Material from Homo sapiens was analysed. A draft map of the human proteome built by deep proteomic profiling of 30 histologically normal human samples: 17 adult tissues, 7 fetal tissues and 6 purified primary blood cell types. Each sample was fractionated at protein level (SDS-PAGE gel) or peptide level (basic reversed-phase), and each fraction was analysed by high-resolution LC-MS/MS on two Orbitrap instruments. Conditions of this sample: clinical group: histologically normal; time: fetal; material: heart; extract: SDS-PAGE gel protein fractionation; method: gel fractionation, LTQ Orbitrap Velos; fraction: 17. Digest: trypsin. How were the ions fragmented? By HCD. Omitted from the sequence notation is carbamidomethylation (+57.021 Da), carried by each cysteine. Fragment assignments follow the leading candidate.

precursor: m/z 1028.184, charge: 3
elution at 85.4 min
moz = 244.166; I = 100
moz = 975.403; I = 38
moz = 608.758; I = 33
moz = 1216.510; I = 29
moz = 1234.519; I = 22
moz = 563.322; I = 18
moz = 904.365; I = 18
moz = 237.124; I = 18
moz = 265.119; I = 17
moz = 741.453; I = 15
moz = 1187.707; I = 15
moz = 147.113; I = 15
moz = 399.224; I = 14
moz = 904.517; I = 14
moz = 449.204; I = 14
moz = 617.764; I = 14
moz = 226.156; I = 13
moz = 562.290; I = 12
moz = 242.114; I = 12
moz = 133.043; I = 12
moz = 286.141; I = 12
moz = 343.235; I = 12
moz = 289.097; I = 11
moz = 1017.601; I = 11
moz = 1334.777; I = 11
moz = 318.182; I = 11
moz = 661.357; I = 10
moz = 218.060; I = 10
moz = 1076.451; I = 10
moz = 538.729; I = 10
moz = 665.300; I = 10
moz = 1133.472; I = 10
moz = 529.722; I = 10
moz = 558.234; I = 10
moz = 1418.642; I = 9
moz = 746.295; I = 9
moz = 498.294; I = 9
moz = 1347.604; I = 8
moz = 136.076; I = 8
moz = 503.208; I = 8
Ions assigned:
| m/z | ion |
|---|---|
| 244.166 | y2+ |
| 975.403 | b10+ |
| 608.758 | b13-H2O++ |
| 1216.510 | b13-H2O+ |
| 1234.519 | b13+ |
| 904.365 | b9+ |
| 741.453 | y7+ |
| 1187.707 | y11+ |
| 147.113 | y1+ |
| 399.224 | internal GLDL |
| 904.517 | y8+ |
| 449.204 | internal YGLD |
| 617.764 | b13++ |
| 226.156 | y2-H2O+ |
| 133.043 | immonium C(cam) |
| 286.141 | internal GLD |
| 343.235 | y3+ |
| 289.097 | internal AGC |
| 1017.601 | y9+ |
| 1334.777 | y12+ |
| 318.182 | internal LFG |
| 218.060 | internal GC |
| 1076.451 | b11+ |
| 538.729 | b11++ |
| 665.300 | b14-H2O++ |
| 1133.472 | b12+ |
| 529.722 | b11-H2O++ |
| 558.234 | b12-H2O++ |
| 1418.642 | b15+ |
| 746.295 | b7+ |
| 1347.604 | b14+ |
| 136.076 | immonium Y |
| 503.208 | b4+ |
Shortlist:
  AM[Oxidation]FHGGESAATGTIAGCLFGLLYGLDLVPK 0.99
Formula: C139H216N34O41S2
Share of listed intensity explained: 85%
Protein: Inactive ADP-ribosyltransferase ARH2 (ADPRHL1, Q8NDY3)
Residues: 298-327
Taxon: Homo sapiens
Residues whose order the peaks leave open: A1-H4, G5-E7, S8-A9, G16-L18, G20-L21, G24-L27